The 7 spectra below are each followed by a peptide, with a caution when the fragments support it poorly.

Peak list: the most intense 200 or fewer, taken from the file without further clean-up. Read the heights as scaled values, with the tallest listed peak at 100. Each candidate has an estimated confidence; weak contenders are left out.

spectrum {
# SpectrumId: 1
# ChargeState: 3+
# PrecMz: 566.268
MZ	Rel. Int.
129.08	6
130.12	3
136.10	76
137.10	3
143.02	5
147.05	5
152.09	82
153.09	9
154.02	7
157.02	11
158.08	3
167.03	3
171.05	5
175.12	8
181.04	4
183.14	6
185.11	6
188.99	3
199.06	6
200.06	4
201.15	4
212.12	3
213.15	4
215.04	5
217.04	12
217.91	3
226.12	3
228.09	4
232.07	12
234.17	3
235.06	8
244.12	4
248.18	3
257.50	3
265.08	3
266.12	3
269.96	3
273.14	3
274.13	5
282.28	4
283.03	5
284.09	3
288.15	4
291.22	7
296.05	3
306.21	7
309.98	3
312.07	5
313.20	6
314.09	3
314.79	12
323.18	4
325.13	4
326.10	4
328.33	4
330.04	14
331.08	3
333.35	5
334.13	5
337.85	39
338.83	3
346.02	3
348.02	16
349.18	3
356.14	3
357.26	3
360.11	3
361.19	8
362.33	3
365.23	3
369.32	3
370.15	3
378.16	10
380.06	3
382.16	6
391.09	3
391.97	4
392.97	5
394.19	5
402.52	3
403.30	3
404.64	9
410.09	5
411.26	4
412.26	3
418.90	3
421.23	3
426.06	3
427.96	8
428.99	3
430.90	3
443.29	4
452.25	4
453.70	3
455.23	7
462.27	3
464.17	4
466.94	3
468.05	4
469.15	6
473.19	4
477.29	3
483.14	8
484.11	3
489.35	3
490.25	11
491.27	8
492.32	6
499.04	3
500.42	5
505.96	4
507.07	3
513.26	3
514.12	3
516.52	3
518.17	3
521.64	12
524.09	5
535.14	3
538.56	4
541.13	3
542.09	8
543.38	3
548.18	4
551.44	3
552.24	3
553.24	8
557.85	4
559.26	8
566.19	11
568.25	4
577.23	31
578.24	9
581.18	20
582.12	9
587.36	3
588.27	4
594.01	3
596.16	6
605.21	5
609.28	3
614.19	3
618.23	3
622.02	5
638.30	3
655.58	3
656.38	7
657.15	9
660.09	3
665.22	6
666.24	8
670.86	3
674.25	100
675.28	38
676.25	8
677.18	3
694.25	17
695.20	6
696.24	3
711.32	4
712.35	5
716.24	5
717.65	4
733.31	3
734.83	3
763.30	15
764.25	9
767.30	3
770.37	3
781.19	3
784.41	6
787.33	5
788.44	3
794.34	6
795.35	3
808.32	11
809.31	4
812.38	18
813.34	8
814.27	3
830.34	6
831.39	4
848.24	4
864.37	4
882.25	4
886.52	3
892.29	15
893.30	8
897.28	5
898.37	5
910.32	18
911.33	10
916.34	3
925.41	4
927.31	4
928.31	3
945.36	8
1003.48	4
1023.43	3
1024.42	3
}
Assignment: RS(ph)SGLISELPSEEGR
Confidence: 60%
Could also be: RSS(ph)GLISELPSEEGR, 40%
Assignments, assuming the first:
232.07 → y2
361.19 → y3
490.25 → y4
577.23 → y5
674.25 → y6
337.85 → y6 2+
787.33 → y7
916.34 → y8
235.06 → b4 2+
581.18 → b5
694.25 → b6
910.32 → b8
1023.43 → b9
226.12 → b2-H3PO4
370.15 → b4-H3PO4
483.14 → b5-H3PO4
763.30 → b7-H2O
812.38 → b8-H3PO4
892.29 → b8-H2O
157.02 → y1-H2O or b3-H3PO4 2+
559.26 → y10 2+ or y5-H2O
484.11 → b5-H3PO4 13C
578.24 → y5 13C
582.12 → b5 13C
675.28 → y6 13C
695.20 → b6 13C
764.25 → b7-H2O 13C
788.44 → y7 13C
813.34 → b8-H3PO4 13C
893.30 → b8-H2O 13C
911.33 → b8 13C
1024.42 → b9 13C

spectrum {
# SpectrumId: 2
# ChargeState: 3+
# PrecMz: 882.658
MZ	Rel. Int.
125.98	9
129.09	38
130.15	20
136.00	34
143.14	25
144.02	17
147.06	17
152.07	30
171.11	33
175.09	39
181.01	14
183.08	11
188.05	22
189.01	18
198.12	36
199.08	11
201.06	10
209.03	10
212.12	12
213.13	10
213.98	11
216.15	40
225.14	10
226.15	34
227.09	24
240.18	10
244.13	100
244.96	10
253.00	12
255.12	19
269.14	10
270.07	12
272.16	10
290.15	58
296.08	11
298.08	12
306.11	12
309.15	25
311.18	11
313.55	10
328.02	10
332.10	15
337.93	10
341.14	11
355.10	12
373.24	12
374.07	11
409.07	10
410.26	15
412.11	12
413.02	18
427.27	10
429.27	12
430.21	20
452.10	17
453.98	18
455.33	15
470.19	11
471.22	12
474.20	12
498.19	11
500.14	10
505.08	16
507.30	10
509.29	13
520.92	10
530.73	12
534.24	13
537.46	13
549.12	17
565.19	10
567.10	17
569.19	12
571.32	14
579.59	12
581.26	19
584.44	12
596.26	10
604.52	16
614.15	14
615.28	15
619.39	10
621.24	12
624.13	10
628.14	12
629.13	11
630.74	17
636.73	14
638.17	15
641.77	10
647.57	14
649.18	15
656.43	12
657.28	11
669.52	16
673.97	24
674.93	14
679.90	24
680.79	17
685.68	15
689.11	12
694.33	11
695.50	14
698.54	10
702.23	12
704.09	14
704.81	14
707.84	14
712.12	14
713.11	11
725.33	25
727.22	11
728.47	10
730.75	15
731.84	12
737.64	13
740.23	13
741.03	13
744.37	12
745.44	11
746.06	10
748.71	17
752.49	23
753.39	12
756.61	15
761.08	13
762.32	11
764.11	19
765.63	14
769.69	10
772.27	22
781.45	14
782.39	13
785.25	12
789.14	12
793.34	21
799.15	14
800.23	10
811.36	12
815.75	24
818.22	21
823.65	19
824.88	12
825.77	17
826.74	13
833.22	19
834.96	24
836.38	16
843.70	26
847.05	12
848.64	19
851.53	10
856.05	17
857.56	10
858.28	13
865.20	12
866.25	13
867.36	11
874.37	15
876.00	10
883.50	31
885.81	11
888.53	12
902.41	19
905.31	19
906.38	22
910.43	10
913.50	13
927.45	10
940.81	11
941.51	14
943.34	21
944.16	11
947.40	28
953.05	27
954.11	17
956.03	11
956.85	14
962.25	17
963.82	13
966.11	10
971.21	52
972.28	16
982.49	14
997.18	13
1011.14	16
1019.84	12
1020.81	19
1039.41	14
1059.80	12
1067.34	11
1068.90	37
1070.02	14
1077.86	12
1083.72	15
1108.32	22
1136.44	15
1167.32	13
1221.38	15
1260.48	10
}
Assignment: NTVDLVNTHHLHS(ph)S(ph)S(ph)DDEDDR
Confidence: 60%
Could also be: NTVDLVNT(ph)HHLHS(ph)SS(ph)DDEDDR, 15%; NTVDLVNT(ph)HHLHSS(ph)S(ph)DDEDDR, 10%; NTVDLVNT(ph)HHLHS(ph)S(ph)SDDEDDR, 5%
Assignments, assuming the first:
175.09 → y1
290.15 → y2
534.24 → y4
649.18 → y5
216.15 → b2
430.21 → b4
198.12 → b2-H2O

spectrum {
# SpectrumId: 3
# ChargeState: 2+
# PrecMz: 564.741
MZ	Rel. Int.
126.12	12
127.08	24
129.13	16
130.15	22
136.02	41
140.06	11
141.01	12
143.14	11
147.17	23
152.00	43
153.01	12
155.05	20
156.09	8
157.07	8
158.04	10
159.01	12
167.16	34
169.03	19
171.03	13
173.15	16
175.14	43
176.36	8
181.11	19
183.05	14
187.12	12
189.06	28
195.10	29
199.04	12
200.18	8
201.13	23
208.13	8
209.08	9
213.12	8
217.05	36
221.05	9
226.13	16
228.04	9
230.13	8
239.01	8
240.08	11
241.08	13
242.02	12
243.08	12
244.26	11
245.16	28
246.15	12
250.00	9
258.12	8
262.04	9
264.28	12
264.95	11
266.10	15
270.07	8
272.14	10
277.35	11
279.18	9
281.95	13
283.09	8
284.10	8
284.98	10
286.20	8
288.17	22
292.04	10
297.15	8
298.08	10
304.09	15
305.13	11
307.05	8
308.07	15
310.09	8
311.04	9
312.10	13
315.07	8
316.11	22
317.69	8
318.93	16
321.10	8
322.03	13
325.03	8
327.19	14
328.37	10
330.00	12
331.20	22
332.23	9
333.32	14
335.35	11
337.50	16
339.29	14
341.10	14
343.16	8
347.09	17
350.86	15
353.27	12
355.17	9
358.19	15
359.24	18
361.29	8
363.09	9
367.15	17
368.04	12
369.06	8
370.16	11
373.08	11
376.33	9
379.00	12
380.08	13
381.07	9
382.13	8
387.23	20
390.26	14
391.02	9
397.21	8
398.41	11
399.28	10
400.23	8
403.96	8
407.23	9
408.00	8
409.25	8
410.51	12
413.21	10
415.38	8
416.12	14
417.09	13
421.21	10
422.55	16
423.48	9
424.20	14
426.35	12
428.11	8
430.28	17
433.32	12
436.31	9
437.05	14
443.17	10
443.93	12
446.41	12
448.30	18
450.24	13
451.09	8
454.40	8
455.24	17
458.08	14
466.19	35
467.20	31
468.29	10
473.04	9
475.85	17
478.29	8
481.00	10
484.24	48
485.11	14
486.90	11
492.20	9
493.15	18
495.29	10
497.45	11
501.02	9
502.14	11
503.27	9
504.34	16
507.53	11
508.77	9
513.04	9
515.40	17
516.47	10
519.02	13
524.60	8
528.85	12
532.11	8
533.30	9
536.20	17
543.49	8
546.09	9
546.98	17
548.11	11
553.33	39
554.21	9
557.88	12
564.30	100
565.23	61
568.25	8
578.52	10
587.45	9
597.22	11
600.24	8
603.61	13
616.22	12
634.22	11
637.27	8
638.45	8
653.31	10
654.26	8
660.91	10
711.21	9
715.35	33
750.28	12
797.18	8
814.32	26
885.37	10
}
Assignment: SENM(ox)S(ph)PVLR
Confidence: 99%
Could also be: n/a
Assignments:
175.14 → y1
288.17 → y2
387.23 → y3
484.24 → y4
217.05 → b2
331.20 → b3
553.33 → y5-H3PO4
814.32 → y7-H3PO4
199.04 → b2-H2O
189.06 → a2
485.11 → y4 13C
554.21 → y5-H3PO4 13C

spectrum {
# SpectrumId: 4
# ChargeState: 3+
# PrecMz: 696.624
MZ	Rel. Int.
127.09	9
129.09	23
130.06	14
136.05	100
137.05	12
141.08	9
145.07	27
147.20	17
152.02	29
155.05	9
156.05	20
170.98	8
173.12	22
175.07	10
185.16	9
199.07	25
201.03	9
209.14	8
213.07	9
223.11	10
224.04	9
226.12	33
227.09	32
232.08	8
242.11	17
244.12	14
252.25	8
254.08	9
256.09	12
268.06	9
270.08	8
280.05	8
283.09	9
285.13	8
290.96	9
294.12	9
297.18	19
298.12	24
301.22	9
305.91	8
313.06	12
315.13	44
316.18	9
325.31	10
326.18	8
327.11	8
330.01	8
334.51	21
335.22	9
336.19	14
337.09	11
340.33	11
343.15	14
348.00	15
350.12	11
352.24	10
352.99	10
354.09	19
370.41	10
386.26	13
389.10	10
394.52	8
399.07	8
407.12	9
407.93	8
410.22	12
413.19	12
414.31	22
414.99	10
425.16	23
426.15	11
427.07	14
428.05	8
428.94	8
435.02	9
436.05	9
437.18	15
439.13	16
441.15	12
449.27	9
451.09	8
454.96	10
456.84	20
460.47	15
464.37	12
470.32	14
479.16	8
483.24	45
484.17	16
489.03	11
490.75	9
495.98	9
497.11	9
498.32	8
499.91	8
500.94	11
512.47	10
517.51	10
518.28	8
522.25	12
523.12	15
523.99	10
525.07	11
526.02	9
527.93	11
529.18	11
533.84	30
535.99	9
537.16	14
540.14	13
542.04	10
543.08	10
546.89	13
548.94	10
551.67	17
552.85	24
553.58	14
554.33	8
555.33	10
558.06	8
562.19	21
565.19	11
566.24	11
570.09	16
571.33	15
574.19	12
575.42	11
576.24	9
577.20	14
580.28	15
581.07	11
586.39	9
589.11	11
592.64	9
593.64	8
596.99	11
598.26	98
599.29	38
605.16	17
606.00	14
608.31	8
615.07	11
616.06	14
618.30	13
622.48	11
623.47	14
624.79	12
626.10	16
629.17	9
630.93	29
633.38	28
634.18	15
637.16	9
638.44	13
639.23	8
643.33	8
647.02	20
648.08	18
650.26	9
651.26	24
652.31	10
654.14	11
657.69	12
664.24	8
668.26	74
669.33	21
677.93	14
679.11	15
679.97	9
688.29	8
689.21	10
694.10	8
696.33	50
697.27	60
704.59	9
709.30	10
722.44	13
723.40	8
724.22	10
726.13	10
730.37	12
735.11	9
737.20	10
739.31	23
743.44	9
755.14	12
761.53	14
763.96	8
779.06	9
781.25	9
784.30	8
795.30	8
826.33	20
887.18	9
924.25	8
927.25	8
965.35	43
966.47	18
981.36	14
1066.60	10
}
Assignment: TAS(ph)EGSEAET(ph)PEAPKQPAK
Confidence: 65%
Could also be: TAS(ph)EGS(ph)EAETPEAPKQPAK, 20%; TASEGS(ph)EAET(ph)PEAPKQPAK, 5%
Assignments, assuming the first:
315.13 → y3
668.26 → y6
739.31 → y7
965.35 → y9
483.24 → y9 2+
554.33 → y5-NH3
669.33 → y6 13C
966.47 → y9 13C

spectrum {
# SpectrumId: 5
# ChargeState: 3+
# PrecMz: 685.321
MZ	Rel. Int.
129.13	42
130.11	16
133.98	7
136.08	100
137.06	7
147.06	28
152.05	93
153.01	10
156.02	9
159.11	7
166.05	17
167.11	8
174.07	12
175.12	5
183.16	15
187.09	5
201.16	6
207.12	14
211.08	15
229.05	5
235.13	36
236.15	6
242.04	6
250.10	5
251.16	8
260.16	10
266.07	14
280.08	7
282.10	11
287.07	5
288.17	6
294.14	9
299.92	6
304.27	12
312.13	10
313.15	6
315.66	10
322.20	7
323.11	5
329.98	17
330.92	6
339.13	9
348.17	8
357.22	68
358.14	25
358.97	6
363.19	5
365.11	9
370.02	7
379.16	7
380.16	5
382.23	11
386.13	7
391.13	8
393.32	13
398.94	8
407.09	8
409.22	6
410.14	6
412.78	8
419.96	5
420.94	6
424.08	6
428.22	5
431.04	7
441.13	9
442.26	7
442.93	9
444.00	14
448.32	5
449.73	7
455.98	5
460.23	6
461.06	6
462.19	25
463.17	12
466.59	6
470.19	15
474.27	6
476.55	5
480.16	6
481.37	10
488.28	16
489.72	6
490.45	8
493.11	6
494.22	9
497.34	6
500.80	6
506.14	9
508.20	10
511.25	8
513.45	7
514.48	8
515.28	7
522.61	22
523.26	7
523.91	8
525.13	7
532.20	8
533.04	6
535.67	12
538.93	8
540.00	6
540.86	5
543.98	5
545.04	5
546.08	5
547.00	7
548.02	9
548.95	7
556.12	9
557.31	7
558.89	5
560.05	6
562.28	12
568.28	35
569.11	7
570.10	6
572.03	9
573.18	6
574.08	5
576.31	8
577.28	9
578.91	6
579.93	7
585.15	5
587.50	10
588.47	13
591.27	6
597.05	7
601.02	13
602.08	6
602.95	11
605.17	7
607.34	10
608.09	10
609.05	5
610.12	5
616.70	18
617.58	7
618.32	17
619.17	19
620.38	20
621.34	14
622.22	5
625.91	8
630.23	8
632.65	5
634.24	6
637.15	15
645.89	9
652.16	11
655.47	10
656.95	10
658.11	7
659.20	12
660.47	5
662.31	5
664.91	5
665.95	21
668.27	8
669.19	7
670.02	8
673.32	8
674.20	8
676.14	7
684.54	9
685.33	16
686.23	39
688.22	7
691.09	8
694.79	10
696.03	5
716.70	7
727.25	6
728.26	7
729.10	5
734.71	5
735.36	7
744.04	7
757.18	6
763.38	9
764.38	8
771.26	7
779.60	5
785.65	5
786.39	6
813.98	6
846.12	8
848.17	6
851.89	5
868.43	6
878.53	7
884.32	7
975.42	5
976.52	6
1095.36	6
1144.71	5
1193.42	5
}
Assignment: GVPHSAS(ph)PVS(ph)PDGVHIPLK
Confidence: 55%
Could also be: GVPHS(ph)ASPVS(ph)PDGVHIPLK, 40%
Assignments, assuming the first:
147.06 → y1
260.16 → y2
357.22 → y3
470.19 → y4
607.34 → y5
304.27 → y5 2+
763.38 → y7
878.53 → y8
488.28 → y9 2+
572.03 → y10 2+
391.13 → b4
407.09 → b8 2+
568.28 → y16-H3PO4 3+
618.32 → b7-H3PO4
129.13 → a2 or y1-H2O

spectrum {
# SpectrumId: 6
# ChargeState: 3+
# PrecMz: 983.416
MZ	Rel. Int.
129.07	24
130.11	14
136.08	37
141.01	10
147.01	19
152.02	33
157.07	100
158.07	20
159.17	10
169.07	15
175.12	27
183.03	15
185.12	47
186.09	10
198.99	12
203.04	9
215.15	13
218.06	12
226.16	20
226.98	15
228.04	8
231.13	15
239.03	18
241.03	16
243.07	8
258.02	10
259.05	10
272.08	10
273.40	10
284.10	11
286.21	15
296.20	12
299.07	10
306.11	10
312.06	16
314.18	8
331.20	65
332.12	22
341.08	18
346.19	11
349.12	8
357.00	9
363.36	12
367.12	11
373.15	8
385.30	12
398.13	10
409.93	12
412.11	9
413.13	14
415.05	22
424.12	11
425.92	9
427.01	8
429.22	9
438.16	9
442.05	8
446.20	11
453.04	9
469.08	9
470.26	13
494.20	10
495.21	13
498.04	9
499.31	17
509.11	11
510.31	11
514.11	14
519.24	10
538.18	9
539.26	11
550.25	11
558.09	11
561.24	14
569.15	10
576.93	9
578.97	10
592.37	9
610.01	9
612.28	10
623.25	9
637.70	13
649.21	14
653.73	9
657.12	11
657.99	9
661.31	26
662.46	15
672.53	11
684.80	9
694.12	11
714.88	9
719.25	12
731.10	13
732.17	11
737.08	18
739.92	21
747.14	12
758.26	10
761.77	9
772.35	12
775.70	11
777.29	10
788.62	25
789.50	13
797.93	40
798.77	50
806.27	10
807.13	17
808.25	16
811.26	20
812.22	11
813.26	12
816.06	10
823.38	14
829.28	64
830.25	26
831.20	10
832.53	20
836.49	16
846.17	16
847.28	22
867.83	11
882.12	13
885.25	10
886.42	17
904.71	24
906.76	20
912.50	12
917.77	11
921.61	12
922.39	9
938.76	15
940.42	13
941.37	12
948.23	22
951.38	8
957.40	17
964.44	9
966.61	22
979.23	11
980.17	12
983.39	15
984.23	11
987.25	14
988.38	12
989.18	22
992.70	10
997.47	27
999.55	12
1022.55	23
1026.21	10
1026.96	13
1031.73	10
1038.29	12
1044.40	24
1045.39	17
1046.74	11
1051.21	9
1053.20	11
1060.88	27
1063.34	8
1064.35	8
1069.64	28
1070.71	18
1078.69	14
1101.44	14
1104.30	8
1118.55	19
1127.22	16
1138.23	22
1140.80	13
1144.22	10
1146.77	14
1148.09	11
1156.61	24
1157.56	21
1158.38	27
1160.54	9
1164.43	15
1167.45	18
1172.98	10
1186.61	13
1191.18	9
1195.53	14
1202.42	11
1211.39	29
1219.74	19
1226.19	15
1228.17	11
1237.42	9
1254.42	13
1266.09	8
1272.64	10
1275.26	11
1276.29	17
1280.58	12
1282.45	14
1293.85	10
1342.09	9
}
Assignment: unknown

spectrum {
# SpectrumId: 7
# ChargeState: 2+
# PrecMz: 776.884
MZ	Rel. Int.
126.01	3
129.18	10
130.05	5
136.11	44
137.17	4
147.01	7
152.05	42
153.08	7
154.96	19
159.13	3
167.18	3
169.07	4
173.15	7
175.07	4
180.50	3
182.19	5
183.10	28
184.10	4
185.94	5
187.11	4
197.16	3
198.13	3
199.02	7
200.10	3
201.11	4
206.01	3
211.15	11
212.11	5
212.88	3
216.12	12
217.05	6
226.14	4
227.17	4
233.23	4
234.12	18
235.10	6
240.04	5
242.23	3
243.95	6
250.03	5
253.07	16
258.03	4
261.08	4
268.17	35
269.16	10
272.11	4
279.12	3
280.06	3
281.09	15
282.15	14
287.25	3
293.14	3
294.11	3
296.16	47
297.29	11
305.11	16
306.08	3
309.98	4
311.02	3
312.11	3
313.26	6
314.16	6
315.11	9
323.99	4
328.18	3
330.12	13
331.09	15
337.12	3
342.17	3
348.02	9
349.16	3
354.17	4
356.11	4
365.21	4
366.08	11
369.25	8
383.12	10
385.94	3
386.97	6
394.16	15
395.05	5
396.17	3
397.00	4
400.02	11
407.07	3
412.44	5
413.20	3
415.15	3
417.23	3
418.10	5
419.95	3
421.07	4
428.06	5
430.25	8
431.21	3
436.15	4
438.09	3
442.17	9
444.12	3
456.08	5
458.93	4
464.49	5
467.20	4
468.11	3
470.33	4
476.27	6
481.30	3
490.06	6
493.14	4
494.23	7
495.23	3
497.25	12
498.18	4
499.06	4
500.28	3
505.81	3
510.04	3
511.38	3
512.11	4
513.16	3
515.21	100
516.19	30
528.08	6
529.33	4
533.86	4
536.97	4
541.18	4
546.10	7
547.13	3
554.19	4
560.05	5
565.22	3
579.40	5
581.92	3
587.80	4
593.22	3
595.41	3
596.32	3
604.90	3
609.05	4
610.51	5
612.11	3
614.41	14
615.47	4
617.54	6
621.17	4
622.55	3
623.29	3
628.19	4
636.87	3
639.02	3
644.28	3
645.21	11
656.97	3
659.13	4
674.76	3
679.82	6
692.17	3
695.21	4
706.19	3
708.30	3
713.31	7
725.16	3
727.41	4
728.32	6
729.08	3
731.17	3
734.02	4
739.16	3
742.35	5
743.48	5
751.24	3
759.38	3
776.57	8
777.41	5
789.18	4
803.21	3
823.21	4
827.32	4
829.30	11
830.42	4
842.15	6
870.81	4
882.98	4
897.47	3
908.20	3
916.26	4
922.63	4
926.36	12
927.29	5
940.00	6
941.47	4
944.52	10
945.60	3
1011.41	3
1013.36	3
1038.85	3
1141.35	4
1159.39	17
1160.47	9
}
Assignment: S(ph)LISQDSQVPLASK
Confidence: 99%
Could also be: n/a
Assignments:
147.01 → y1
234.12 → y2
305.11 → y3
515.21 → y5
614.41 → y6
944.52 → y9
281.09 → b2
394.16 → b3
129.18 → y1-H2O
216.12 → y2-H2O
497.25 → y5-H2O
183.10 → b2-H3PO4
296.16 → b3-H3PO4
383.12 → b4-H3PO4
713.31 → b7-H3PO4
253.07 → a2
366.08 → a3
395.05 → b3 13C
516.19 → y5 13C
615.47 → y6 13C
945.60 → y9 13C

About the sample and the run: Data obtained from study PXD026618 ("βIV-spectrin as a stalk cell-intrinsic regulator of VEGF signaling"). The sample material stems from Mus musculus. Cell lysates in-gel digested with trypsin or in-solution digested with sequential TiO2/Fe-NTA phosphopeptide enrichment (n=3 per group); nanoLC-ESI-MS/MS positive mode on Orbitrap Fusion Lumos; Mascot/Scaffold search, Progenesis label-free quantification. Spectra from Orbitrap Fusion Lumos. Fragment tolerance: 0.5 m/z.